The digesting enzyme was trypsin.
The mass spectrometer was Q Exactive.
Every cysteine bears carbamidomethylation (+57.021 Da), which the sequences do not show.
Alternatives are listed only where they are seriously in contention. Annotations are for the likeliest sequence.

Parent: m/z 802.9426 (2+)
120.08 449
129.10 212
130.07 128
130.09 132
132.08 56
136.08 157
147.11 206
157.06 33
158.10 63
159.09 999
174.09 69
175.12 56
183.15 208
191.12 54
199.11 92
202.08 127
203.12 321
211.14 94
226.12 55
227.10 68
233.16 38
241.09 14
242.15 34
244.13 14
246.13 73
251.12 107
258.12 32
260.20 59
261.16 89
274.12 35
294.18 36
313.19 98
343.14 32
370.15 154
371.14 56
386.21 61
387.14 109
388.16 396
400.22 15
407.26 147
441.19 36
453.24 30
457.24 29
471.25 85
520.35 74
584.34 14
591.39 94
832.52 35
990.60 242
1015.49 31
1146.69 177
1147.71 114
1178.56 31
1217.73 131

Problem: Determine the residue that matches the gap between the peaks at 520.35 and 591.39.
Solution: The distance between the peaks is 71.04, which fits the residue mass of alanine (A), 71.04.

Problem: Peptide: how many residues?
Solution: Residue count: 15.

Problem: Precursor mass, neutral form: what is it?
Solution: Evaluating 2 × (m/z − 1.00728) gives 1603.871 Da.

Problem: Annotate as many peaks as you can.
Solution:
147.11,y1
260.20,y2
407.26,y3
520.35,y4
591.39,y5
832.52,y7
990.60,y9
1146.69,y11
1217.73,y12
202.08,b2
388.16,b3
129.10,y1-H2O
130.09,y1-NH3
370.15,b3-H2O
371.14,b3-NH3
441.19,b4-H2O
174.09,a2
226.12,int(GVS-H2O)
233.16,int(LF-CO)
242.15,int(LQ)
244.13,int(GVS)
246.13,int(SW-CO)
258.12,int(WA)
261.16,int(LF)
274.12,int(SW)
313.19,int(ALQ)
400.22,int(SALQ)
120.08,imm(F)
159.09,imm(W)

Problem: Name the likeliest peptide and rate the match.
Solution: NSWAGVSALQALFIK
Estimated confidence: near certain, 99%

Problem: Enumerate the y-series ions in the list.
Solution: y1, y2, y3, y4, y5, y7, y9, y11 and y12.

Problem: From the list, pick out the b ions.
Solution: b2 and b3.

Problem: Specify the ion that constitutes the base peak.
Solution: m/z 159.09 = imm(W); the immonium ion of tryptophan.

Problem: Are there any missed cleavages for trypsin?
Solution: Count: 0.